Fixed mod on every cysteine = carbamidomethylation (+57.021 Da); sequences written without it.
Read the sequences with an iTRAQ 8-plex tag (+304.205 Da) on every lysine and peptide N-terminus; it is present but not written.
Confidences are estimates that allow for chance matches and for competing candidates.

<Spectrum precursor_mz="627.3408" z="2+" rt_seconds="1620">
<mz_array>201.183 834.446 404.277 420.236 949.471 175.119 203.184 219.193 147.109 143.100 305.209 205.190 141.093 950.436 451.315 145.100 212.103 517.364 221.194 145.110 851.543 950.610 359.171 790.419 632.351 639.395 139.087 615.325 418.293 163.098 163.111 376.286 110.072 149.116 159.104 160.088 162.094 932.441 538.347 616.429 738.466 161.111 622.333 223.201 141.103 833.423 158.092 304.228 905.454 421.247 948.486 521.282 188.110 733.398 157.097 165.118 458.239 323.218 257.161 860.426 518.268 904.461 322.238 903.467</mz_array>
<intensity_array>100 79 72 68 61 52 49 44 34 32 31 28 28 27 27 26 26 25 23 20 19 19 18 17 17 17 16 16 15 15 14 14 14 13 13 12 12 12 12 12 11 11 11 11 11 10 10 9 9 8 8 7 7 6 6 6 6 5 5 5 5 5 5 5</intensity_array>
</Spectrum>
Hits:
- N(+0.98)TTPNFVR	99%
PTMs: deamidation on N1 | Chemical formula: C48[13C]7H88N15[15N]O17 | Calculated mass: 1252.6719 Da | Share of listed intensity explained: 26% | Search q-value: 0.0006 | Source protein: Myosin-11 (MYH11, P35749) | Protein's organism: Homo sapiens | Neutral mass: 1252.667 Da
Peak identities: y1 = 175.119, y5 = 632.351, y6 = 733.398, y7 = 834.446, b1 = 420.236, b2 = 521.282, b3 = 622.333, b5 = 833.423, y1-NH3 = 158.092, y2-NH3 = 257.161, y4-NH3 = 518.268, y5-NH3 = 615.325, PNF internal = 359.171, PNFV internal = 458.239, cleaved tag = 305.209

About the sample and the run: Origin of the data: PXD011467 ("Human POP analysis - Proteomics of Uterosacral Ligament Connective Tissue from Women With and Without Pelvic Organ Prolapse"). Sample organism: Homo sapiens. Tissue ground in liquid nitrogen, extracted in SDS/DTT/Tris buffer at 95 °C with sonication, tryptic digestion, iTRAQ labelling, LC-MS/MS on a Q Exactive. Conditions of this sample: material: uterosacral ligament connective tissue. The digesting enzyme was trypsin. Spectrometer: Q Exactive.